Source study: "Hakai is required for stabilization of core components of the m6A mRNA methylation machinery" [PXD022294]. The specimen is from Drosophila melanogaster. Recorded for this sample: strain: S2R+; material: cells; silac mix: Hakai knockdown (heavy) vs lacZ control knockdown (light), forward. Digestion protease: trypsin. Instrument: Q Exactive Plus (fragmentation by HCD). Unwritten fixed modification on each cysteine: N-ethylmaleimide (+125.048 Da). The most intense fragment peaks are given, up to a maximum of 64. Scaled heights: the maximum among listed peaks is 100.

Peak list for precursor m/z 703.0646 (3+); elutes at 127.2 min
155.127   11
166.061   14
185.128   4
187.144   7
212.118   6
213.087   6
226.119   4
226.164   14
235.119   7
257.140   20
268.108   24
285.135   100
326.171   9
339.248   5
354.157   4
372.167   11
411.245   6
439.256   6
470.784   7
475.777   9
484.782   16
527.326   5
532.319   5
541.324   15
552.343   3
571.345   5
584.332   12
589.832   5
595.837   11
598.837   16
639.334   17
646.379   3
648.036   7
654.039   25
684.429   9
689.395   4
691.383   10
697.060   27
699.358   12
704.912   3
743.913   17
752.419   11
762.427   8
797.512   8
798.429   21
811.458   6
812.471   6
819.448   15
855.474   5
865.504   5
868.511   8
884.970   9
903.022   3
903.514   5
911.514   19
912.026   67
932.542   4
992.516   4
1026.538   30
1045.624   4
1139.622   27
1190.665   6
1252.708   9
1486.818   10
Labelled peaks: y1 (155.127), int LA (185.128), y2 (226.164), int PH (235.119), a2 (257.140), b2 (285.135), y3 (339.248), b3-18 (354.157), b3 (372.167), b8-18(2+) (475.777), b8(2+) (484.782), b9-18(2+) (532.319), b9(2+) (541.324), y5 (584.332), b10-18(2+) (589.832), b10(2+) (598.837), b11-18(2+) (646.379), y17(3+) (654.039), int PHLLDI (689.395), prec-18(3+) (697.060), y6 (699.358), b12(2+) (704.912), y13(2+) (743.913), b13(2+) (762.427), y7 (798.429), b14(2+) (819.448), b7 (855.474), y15(2+) (868.511), b15(2+) (884.970), y16-18(2+) (903.022), y16-17(2+) (903.514), y8 (911.514), y16(2+) (912.026), y9 (1026.538), y10 (1139.622), y11 (1252.708), y13 (1486.818)
Rank 1: FHSLK[Label:13C(6)15N(2)]PHLLDIVDNMLAK[Label:13C(6)15N(2)] (very strong)
Chemical formula: C84[13C]12H155N21[15N]4O25S
Calculated mass: 2106.1631 Da
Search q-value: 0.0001
Protein match: AT21416p (Past1, Q8T8W3)
Location: 374-391
Observed mass: 2106.172 Da
Stretches of unproven order: L4-K5, P6-H7